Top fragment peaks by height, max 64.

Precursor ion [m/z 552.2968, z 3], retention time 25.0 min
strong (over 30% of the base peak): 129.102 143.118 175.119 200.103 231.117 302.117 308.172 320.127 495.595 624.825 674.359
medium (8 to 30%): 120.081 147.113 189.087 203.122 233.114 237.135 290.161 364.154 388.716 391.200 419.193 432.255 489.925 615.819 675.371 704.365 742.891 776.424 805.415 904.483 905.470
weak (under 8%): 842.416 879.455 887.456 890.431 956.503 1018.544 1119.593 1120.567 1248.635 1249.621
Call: GIHVETLETDKKER
Posterior probability: 99%
Modifications: none
Elemental formula: C70H119N21O25
Theoretical neutral mass: 1653.8686 Da
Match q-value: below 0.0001
Protein: Poly(A)-specific ribonuclease PARN (Parn, Q8VDG3)
Location: 217-230
Organism: Mus musculus
Ions assigned:
* 175.119 = y1 +R
* 432.255 = y3 +KE
* 675.371 = y5 +DK
* 776.424 = y6 +T
* 388.716 = y6(2+)
* 905.470 = y7 +E
* 1018.544 = y8 +L
* 1119.593 = y9 +T
* 1248.635 = y10 +E
* 624.825 = y10(2+)
* 674.359 = y11(2+) +V
* 742.891 = y12(2+) +H
* 495.595 = y12(3+)
* 308.172 = b3 +GIH
* 879.455 = b8
* 887.456 = y7-18
* 615.819 = y10-18(2+)
* 290.161 = b3-18
* 143.118 = a2
* 237.135 = internal HV

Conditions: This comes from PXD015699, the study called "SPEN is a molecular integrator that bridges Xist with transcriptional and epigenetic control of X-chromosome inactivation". Species sampled: Mus musculus. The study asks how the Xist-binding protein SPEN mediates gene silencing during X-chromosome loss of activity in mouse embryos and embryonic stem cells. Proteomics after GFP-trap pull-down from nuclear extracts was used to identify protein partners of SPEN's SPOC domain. Sample conditions: material: nuclear extract; extract: GFP-trap immunoprecipitate. The peptides come from proteins digested with trypsin. Recorded with HCD fragmentation (instrument: Q Exactive HF-X).